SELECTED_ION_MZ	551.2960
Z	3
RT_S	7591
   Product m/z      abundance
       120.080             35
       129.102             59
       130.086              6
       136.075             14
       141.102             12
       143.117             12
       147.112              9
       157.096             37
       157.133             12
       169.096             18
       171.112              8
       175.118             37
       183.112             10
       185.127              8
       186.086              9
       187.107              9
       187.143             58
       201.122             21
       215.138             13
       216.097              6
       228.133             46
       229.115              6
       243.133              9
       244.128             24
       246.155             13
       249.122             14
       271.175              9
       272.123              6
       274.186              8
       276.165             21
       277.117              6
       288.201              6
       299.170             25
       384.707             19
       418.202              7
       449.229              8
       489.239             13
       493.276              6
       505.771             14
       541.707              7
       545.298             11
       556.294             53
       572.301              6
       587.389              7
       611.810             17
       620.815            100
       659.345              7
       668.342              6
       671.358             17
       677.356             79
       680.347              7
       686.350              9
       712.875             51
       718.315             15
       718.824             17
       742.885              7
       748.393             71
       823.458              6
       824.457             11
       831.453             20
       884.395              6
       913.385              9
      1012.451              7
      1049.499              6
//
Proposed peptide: GVAAIETIEAPGRPDR 99%
Modifications: none; Chemical formula: C70H118N22O24; Calculated monoisotopic mass: 1650.8689 Da; Cleavages seen: 9 of 15; Precursor neutral mass: 1650.866 Da
Fragment matches: 620.815 [y11(2+)], 677.356 [y12(2+)], 748.393 [y14(2+)], 129.102 [a2], 187.143 [internal TI-CO], 556.294 [y10(2+)], 712.875 [y13(2+)], 228.133 [b3], 157.096 [b2], 175.118 [y1], 299.170 [b4], 384.707 [y7(2+)], 169.096 [internal AP], 611.810 [y11-H2O(2+)], 505.771 [y9(2+)], 215.138 [internal TI], 143.117 [internal VA-CO], 141.102 [internal AP-CO], 157.133 [internal AI-CO], 271.175 [a4], 243.133 [internal IE], 449.229 [y8(2+)], 171.112 [internal VA], 185.127 [internal AI], 680.347 [y6-NH3]

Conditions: Recorded for this sample: organism: Synechococcus; treatment: cyanophage infection. Protease: trypsin. Spectra were recorded on Q Exactive using HCD fragmentation.